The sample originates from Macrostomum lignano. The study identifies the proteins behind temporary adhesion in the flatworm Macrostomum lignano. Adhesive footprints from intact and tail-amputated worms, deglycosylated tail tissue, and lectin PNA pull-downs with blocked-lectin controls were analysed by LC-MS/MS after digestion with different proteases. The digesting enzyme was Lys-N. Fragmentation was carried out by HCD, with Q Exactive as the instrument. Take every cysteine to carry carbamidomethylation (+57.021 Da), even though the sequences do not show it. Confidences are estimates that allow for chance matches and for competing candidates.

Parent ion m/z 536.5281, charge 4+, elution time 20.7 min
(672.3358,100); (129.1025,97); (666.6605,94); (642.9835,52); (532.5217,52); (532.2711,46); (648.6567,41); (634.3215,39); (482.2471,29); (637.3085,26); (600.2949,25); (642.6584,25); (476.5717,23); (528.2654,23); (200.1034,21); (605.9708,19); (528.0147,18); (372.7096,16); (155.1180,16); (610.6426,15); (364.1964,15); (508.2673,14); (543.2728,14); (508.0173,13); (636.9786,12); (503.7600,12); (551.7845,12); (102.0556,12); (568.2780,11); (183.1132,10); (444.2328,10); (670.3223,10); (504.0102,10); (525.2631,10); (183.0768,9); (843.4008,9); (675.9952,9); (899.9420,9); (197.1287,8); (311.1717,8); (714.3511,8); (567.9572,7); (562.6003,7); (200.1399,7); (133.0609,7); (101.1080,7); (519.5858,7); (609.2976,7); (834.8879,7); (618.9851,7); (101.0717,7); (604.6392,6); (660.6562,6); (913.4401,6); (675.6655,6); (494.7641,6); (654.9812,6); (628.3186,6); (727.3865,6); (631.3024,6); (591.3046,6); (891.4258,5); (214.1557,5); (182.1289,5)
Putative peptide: KAQLEEARDQTEAVRREN
ID confidence: almost certain
Modifications: none
Calculated monoisotopic mass: 2142.0778 Da
Precursor error: +2.6 ppm
Cleavages seen: 10 of 17
Fragment ions:
(672.3358,100) y17+++; (129.1025,97) none; (666.6605,94) none; (642.9835,52) none; (532.5217,52) p-NH3++++ M+1; (532.2711,46) p-NH3++++; (648.6567,41) y16+++; (634.3215,39) none; (482.2471,29) y12+++; (637.3085,26) none; (600.2949,25) y10-H2O++; (642.6584,25) none; (476.5717,23) none; (528.2654,23) none; (200.1034,21) none; (605.9708,19) y15+++; (528.0147,18) none; (372.7096,16) y6++; (155.1180,16) none; (610.6426,15) none; (364.1964,15) y6-NH3++; (508.2673,14) none; (543.2728,14) y9-NH3++; (508.0173,13) none; (636.9786,12) none; (503.7600,12) none; (551.7845,12) y9++; (102.0556,12) imm(E); (568.2780,11) y14+++; (183.1132,10) b2-NH3; (444.2328,10) none; (670.3223,10) none; (504.0102,10) none; (525.2631,10) y13+++; (183.0768,9) none; (843.4008,9) y14-NH3++; (675.9952,9) none; (899.9420,9) y15-NH3++; (197.1287,8) none; (311.1717,8) b3-NH3; (714.3511,8) y12-NH3++; (567.9572,7) none; (562.6003,7) none; (200.1399,7) b2; (133.0609,7) y1; (101.1080,7) a1; (519.5858,7) none; (609.2976,7) y10++; (834.8879,7) none; (618.9851,7) none; (101.0717,7) imm(Q); (604.6392,6) none; (660.6562,6) none; (913.4401,6) none; (675.6655,6) none; (494.7641,6) none; (654.9812,6) none; (628.3186,6) none; (727.3865,6) y6-NH3; (631.3024,6) none; (591.3046,6) none; (891.4258,5) none; (214.1557,5) none; (182.1289,5) b2-H2O